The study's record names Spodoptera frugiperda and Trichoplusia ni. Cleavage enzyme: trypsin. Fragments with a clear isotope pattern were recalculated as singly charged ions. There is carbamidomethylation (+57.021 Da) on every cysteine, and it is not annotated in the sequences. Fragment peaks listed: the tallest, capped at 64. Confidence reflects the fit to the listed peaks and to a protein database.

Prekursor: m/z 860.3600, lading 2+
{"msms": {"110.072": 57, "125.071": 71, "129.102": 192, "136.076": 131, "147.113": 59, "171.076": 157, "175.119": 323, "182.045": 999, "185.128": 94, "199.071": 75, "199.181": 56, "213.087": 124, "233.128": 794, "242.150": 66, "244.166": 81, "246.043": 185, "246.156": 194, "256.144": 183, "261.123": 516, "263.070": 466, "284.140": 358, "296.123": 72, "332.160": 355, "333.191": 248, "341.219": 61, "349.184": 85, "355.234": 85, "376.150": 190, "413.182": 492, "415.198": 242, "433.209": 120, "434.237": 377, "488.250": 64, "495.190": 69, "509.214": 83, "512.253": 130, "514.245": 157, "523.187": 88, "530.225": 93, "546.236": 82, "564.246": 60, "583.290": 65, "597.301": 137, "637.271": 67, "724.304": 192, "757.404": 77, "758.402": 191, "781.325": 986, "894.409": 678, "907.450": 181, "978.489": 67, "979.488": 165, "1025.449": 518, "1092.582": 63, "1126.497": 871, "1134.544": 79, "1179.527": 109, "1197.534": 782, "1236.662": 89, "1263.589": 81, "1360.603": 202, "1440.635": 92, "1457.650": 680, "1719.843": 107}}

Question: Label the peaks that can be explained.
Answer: {"175.119": "y1 +R", "349.184": "y3 +SS", "509.214": "y4 +C", "637.271": "y5 +Q", "724.304": "y6 +S", "781.325": "y7 +G", "894.409": "y8 +L", "1025.449": "y9 +M", "1126.497": "y10 +T", "1197.534": "y11 +A", "1360.603": "y12 +Y", "1457.650": "y13 +P", "263.070": "b2 +DM(+15.99)", "523.187": "b4 +PY", "332.160": "y3-NH3", "1179.527": "y11-H2O", "1440.635": "y13-NH3", "199.071": "b2-CH4SO", "296.123": "b3-CH4SO", "530.225": "b5-CH4SO", "495.190": "a4", "233.128": "int. PY-CO", "261.123": "int. PY", "433.209": "int. PYAT", "564.246": "int. PYATM", "136.076": "imm. Y"}

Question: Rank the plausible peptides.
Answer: DM(+15.99)PYATMLGSQCSSR
Certainty: 99%

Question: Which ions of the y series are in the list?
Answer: y1, y3, y4, y5, y6, y7, y8, y9, y10, y11, y12 and y13.

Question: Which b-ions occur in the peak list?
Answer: b2 and b4.

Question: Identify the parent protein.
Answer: Gephyrin (LOC118274458, A0A9R0DCC4, Spodoptera frugiperda), residues 560 to 574; the same sequence is also encoded elsewhere (other genes: 1).